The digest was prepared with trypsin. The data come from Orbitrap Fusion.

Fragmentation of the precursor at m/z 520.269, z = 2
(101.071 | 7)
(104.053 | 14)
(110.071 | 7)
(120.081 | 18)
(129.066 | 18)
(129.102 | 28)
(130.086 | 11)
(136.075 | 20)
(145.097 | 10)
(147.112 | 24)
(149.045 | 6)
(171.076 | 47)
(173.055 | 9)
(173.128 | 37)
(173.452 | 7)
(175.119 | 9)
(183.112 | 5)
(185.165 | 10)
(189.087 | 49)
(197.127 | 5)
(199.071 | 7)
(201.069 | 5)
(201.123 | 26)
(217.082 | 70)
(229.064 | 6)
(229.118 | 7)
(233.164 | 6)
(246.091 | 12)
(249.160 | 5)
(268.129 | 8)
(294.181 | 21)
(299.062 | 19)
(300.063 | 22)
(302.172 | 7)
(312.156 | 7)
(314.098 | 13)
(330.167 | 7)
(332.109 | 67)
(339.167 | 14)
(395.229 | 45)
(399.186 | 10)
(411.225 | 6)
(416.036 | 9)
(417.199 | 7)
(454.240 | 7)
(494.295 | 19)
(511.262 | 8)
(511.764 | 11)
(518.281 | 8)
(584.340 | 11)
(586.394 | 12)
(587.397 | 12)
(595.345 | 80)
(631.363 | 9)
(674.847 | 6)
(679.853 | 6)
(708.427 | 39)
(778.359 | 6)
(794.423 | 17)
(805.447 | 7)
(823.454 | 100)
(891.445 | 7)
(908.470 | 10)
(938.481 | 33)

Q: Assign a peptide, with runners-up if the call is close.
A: {"TDDLTVTFK": "99%"}

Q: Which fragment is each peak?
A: 120.081: imm(F) | 129.102: y1-H2O | 130.086: y1-NH3 | 147.112: y1 | 173.128: int. TV-CO | 183.112: int. TV-H2O | 189.087: a2 | 199.071: b2-H2O | 201.123: int. TV | 217.082: b2 | 229.118: int. DL | 294.181: y2 | 302.172: int. TVT | 312.156: int. DLT-H2O | 314.098: b3-H2O | 330.167: int. DLT | 332.109: b3 | 395.229: y3 | 494.295: y4 | 511.262: parent-H2O++ | 595.345: y5 | 708.427: y6 | 805.447: y7-H2O | 823.454: y7 | 938.481: y8

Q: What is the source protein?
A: ABC transporter, substrate-binding protein, family 5 (CLOSTASPAR_00787, C0CUY6, [Clostridium] asparagiforme), residues 185 to 193.

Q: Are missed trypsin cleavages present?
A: It has none.